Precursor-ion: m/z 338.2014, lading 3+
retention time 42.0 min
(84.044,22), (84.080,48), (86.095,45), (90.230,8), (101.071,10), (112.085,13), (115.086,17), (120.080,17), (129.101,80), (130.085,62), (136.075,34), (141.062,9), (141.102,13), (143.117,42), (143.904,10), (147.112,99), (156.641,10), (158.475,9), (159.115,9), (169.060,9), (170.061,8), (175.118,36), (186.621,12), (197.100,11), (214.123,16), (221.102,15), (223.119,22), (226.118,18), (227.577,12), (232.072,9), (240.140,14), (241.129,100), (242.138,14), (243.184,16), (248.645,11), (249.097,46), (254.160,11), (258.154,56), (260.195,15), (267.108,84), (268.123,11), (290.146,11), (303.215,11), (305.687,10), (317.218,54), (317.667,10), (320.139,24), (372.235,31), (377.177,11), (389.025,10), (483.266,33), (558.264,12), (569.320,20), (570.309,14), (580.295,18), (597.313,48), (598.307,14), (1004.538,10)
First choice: TRPQNVGIK
Est. probability: 99%
Elemental formula: C43H77N15O13
Precursor error: -0.2 ppm
Share of listed intensity explained: 49%
Cleavages seen: 6 of 8
Neutral mass: 1011.582 Da
Residues the ladder does not order: T1-R2, P3-Q4
Ion assignments:
* 147.11 = y1
* 260.20 = y2
* 317.22 = y3
* 159.12 = y3++
* 258.15 = b2
* 483.27 = b4
* 242.14 = b4++
* 597.31 = b5
* 129.10 = y1-H2O
* 130.09 = y1-NH3
* 241.13 = b2-NH3
* 84.04 = immonium Q-NH3
* 84.08 = immonium K-NH3
* 86.10 = immonium L/I
* 101.07 = immonium Q
* 112.09 = immonium R-NH3

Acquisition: Yeast (Saccharomyces cerevisiae) strains expressing HA-tagged Tom40 or a Tom40-18 variant were compared with a pdr5-deletion strain carrying the empty p426-ADH vector, four replicates each. The design likely probes proteins associated with the mitochondrial outer membrane translocase Tom40. Conditions of this sample: organism: Saccharomyces cerevisiae. Enzymatic digestion was performed using trypsin. Fragmentation type: HCD.